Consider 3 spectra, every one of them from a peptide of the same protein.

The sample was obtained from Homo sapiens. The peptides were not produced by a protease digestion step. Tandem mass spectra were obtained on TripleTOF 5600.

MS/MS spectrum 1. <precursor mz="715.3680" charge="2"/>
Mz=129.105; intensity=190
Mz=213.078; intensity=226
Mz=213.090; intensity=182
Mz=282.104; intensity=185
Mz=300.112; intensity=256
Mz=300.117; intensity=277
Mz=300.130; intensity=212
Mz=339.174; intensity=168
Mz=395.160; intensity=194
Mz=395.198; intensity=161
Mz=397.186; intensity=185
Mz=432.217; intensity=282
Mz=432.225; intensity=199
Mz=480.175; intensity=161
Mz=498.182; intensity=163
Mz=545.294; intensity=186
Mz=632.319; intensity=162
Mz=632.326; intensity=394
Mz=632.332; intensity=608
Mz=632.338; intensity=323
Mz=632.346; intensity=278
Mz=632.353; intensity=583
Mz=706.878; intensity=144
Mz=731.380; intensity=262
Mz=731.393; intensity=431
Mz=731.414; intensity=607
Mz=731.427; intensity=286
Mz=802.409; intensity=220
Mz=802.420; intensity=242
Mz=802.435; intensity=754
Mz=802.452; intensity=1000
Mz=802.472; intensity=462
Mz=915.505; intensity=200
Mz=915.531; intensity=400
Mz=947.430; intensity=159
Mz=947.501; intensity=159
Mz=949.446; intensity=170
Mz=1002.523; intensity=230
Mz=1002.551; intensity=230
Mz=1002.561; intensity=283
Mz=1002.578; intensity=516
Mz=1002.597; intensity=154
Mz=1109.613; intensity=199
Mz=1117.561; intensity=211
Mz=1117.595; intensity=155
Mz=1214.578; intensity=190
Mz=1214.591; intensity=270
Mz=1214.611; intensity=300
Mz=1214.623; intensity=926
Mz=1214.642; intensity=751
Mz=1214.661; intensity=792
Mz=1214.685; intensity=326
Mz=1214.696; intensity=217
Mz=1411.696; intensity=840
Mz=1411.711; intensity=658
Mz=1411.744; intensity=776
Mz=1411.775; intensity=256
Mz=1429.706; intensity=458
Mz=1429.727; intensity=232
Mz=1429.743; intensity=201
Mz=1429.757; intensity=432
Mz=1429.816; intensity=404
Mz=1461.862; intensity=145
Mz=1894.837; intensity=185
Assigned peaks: 432.217 y4; 545.294 y5 +L; 632.338 y6 +S; 731.414 y7 +V; 802.435 y8 +A; 915.531 y9 +L; 1002.561 y10 +S; 1117.595 y11 +D; 1214.642 y12 +P; 498.182 b5-NH3; 1429.727 prec
First choice: QSPDSLAVSLGERA
Confidence: secure
Lower-ranked matches: none found

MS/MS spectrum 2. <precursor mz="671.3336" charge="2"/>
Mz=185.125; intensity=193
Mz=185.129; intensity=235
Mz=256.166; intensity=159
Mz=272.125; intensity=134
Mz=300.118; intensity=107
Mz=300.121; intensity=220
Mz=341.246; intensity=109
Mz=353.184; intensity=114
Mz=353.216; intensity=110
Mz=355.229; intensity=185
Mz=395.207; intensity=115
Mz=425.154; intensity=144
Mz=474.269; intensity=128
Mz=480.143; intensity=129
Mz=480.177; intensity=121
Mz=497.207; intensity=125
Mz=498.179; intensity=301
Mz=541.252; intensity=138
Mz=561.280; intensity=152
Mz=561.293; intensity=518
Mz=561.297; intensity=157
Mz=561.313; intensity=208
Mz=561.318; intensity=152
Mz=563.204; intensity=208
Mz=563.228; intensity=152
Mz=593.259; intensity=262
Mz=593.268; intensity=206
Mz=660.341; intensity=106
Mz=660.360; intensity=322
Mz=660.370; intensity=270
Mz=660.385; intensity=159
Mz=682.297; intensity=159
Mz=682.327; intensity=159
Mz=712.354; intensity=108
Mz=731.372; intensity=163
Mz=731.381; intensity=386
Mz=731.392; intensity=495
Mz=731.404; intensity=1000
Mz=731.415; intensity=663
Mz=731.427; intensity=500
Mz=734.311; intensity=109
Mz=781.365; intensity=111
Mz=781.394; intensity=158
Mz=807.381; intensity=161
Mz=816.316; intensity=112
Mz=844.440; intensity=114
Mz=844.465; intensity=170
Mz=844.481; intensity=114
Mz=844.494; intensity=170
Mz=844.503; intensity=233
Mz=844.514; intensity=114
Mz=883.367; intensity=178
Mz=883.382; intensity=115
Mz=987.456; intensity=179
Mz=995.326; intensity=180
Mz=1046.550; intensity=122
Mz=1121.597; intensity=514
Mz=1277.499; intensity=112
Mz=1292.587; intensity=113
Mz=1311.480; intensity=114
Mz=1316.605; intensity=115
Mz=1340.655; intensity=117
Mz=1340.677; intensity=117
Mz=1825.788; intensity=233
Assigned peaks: 474.269 y4; 561.297 y5 +S; 660.370 y6 +V; 731.404 y7 +A; 844.494 y8 +L; 1046.550 y10 +DS; 498.179 b5; 682.297 b7 +LA; 781.365 b8 +V; 480.177 b5-H2O; 593.259 b6-H2O; 300.118 internal SPD
First choice: (-17.03)-QSPDSLAVSLGER
Confidence: secure
Lower-ranked matches: none found

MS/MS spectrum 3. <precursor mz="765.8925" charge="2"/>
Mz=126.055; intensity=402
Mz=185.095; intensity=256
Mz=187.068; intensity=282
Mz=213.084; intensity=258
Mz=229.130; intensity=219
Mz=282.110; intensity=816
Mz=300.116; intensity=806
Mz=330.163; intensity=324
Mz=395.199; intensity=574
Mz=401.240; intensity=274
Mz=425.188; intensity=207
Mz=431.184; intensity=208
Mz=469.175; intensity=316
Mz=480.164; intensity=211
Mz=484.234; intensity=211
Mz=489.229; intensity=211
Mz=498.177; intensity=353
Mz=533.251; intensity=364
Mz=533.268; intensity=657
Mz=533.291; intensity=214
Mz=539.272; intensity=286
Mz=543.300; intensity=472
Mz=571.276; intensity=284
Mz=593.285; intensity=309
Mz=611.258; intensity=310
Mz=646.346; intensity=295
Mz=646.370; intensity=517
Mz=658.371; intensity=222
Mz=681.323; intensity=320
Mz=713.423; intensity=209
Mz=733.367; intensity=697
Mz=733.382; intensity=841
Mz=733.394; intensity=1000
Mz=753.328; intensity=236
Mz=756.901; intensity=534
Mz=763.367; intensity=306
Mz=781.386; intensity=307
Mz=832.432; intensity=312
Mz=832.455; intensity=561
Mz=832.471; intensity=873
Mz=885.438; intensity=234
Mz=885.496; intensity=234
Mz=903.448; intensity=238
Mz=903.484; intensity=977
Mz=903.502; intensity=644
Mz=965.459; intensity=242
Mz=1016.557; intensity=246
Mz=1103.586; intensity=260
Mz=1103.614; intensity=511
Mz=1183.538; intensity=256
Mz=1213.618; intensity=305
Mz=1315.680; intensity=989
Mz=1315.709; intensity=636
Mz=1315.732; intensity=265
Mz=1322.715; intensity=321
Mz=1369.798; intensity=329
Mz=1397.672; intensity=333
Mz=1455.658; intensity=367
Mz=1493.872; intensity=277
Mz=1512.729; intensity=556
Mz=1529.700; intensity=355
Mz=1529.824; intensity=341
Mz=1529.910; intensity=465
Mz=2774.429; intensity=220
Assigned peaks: 533.268 y5; 646.346 y6 +L; 733.382 y7 +S; 832.455 y8 +V; 903.484 y9 +A; 1016.557 y10 +L; 1103.614 y11 +S; 1315.680 y13 +PD; 885.438 b9; 885.496 y9-H2O; 543.300 y11-H2O^2+; 498.177 b5-NH3; 611.258 b6-NH3; 681.323 b7-H2O; 781.386 b8-NH3; 756.901 prec-H2O^2+; 282.110 internal SPD-H2O; 300.116 internal SPD
First choice: QSPDSLAVSLGERAT
Confidence: secure
Lower-ranked matches: none found

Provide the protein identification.
Immunoglobulin kappa variable 4-1 (IGKV4-1, P06312).

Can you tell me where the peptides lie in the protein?
QSPDSLAVSLGER (26-38), QSPDSLAVSLGERA (26-39), QSPDSLAVSLGERAT (26-40).

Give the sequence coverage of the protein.
15 out of 121 residues (12%).